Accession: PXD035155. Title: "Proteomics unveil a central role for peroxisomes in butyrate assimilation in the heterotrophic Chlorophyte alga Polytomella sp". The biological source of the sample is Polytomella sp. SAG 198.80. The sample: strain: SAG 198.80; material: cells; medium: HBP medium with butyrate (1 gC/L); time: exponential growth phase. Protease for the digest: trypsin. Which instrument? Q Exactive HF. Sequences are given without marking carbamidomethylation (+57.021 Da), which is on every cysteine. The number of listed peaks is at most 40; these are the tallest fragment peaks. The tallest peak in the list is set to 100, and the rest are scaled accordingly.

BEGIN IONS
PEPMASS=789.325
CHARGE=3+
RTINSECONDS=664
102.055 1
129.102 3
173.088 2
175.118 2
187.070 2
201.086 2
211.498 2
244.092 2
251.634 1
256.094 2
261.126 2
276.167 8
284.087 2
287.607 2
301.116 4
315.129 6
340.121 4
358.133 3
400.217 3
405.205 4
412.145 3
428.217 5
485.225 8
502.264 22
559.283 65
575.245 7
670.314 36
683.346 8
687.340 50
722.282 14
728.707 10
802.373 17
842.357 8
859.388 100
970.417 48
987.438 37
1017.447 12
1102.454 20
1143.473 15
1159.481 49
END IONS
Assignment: AENLM[+15.9949]M[+15.9949]QGGGGEGDQGDQGPETR
Reliability: very high
Modified residues: oxidation on M5 and oxidation on M6
Formula: C90H144N30O41S2
Intensity explained: 91%
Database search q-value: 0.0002
Precursor neutral mass: 2364.953 Da
Annotation: 102.055 is immonium E, 175.118 is y1, 187.070 is internal-GE, 201.086 is b2, 244.092 is internal-EN, 251.634 is y4 2+, 261.126 is internal-LM[+15.9949], 276.167 is y2, 315.129 is b3, 358.133 is internal-GDQG, 400.217 is a4, 405.205 is y3, 428.217 is b4, 485.225 is y9-H2O 2+, 502.264 is y4, 559.283 is y5, 575.245 is b5, 670.314 is y6-NH3, 687.340 is y6, 722.282 is b6, 802.373 is y7, 842.357 is y8-NH3, 859.388 is y8, 970.417 is y9-NH3, 987.438 is y9, 1102.454 is y10, 1143.473 is b12-CH4SO, 1159.481 is y11